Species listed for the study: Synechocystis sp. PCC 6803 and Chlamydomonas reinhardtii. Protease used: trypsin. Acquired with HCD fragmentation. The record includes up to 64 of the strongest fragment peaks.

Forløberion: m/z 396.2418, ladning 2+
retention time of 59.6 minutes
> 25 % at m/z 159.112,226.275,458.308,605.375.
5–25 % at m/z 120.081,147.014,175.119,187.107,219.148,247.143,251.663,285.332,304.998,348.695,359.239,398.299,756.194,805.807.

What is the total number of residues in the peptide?
Number of residues: 7.

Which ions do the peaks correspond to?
[(175.12, "y1 +R"), (359.24, "y3 +AL"), (458.31, "y4 +V"), (605.38, "y5 +F"), (187.11, "b2 +SV"), (159.11, "a2"), (219.15, "internal-VF-28"), (247.14, "internal-VF"), (120.08, "F immonium")]

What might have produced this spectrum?
* SVFVALR (high, 99%)

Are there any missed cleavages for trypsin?
No site was missed.

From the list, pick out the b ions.
b2.

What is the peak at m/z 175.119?
The peak at m/z 175.119 is the ion y1, which here means the last residue (R), charge 1+.

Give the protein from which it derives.
Uncharacterized protein (CHLRE_02g079800v5, A0A2K3E0I6, Chlamydomonas reinhardtii), residues 123 to 129.